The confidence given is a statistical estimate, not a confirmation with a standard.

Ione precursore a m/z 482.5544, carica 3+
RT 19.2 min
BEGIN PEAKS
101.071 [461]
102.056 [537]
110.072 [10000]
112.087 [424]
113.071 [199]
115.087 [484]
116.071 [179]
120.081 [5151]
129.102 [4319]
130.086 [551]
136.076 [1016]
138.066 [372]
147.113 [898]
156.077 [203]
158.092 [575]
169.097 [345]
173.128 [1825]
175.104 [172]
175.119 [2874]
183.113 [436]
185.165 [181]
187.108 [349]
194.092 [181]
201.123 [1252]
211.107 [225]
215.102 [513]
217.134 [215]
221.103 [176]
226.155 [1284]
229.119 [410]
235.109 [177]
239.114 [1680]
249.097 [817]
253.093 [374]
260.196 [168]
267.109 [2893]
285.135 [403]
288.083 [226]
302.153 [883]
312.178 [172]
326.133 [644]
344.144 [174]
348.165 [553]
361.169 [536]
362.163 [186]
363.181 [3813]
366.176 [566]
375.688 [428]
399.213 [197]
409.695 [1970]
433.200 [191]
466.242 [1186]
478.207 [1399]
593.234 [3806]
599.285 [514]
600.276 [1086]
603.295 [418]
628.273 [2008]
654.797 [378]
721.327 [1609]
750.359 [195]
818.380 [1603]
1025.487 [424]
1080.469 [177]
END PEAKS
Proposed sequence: HEVDFPKDDGMR
Match confidence: high, 99%
Chemical formula: C61H92N18O21S
Mass error: +0.6 ppm
Backbone bonds with an ion: 9 of 11
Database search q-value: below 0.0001
Measured neutral mass: 1444.641 Da
Residues the ladder does not order: D4-F5, G10-M11
Matched peaks:
ion	m/z
imm(E)	102.056
imm(H)	110.072
imm(R-NH3)	112.087
imm(F)	120.081
y1-NH3+	158.092
y1+	175.119
int(VD-CO)	187.108
int(EV-CO)	201.123
int(EV-H2O)	211.107
int(VD)	215.102
int(PK)	226.155
int(EV)	229.119
a2+	239.114
b2-H2O+	249.097
b2+	267.109
int(DDG)	288.083
int(EVD-H2O)	326.133
int(EVD)	344.144
b3-H2O+	348.165
y6++	361.169
y3+	363.181
b3+	366.176
y7++	409.695
y4+	478.207
y5+	593.234
a5+	600.276
b5+	628.273
y11++	654.797
y6+	721.327
y7+	818.380
y9+	1080.469

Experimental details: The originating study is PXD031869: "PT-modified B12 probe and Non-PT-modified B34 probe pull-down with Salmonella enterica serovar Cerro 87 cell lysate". The sample was prepared from Salmonella enterica subsp. enterica serovar Cerro. enzyme=trypsin. The mass spectrometer used for acquisition was Q Exactive.